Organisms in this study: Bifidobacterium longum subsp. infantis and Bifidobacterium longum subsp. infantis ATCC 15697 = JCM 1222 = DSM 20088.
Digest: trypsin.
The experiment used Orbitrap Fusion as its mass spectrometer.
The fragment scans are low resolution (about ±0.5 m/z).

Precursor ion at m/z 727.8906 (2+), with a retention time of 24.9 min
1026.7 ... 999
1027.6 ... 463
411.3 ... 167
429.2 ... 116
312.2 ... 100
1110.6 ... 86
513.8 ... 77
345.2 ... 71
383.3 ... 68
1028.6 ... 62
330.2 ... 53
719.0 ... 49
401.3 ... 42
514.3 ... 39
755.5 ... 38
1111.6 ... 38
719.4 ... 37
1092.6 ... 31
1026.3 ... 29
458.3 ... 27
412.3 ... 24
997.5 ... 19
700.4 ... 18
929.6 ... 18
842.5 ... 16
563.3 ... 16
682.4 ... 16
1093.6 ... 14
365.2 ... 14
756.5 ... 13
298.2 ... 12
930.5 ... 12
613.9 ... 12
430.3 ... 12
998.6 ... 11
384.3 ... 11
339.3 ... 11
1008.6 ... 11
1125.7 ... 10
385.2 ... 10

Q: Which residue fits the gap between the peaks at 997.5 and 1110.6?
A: The peaks are 113.1 apart, matching leucine or isoleucine (L/I) with residue mass 113.1.

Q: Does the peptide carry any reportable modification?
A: Modifications to report: none.

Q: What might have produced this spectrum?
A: LDTVPSSPAEIPTK (99%)

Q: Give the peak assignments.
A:
mz,ion
1026.7,y10
1027.6,y10+i
411.3,b4-H2O
429.2,b4
312.2,b3-H2O
1110.6,b11
513.8,y10(2+)
345.2,y3
330.2,b3
719.0,precursor-H2O(2+)
401.3,a4
755.5,y7
1111.6,b11+i
1092.6,b11-H2O
458.3,y4
997.5,b10
700.4,b7
1093.6,b11-H2O+i
756.5,y7+i
430.3,b4+i
998.6,b10+i

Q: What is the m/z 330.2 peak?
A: At m/z 330.2 the ion is b3, which denotes the first 3 residues (LDT), charge 1+.

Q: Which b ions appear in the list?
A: b3, b4, b7, b10 and b11.